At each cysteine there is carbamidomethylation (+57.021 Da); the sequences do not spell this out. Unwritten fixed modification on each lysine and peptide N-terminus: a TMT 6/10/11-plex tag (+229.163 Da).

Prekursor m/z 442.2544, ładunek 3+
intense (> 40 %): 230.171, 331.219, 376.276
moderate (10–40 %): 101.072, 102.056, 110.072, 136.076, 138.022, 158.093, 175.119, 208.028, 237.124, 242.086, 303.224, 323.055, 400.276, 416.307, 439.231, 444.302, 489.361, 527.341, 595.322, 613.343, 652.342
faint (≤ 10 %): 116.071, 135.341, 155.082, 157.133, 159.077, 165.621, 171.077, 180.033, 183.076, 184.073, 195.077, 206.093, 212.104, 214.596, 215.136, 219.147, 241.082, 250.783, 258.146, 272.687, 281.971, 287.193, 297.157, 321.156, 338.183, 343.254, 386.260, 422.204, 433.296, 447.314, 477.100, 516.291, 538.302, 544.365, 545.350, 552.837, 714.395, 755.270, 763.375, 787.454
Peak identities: 230.171 [whole tag], 331.219 [b1], 444.302 [b2], 175.119 [y1], 652.342 [y6], 527.341 [b3-H2O], 439.231 [y3], 416.307 [a2], 136.076 [imm(Y)], 101.072 [imm(Q)], 595.322 [y5], 303.224 [a1], 158.093 [y1-NH3], 545.350 [b3], 338.183 [y2], 763.375 [y7-NH3], 422.204 [y3-NH3], 321.156 [y2-NH3], 538.302 [y4], 787.454 [b6], 258.146 [GVT internal]
Match: TLTQGGVTYR
Confidence: very strong, 99%
PTMs: only the fixed ones | Theoretical neutral mass: 1323.7350 Da | Precursor mass error: +4.8 ppm | Intensity explained: 46% | Protein: Four and a half LIM domains protein 3 (Fhl3, Q9R059) | Order taken from the database: none

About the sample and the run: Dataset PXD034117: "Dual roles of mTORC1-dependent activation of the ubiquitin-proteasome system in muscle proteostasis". Sample source (organism): Mus musculus. Experimental condition: material: skeletal muscle. Protease: trypsin. Source instrument: Q Exactive HF.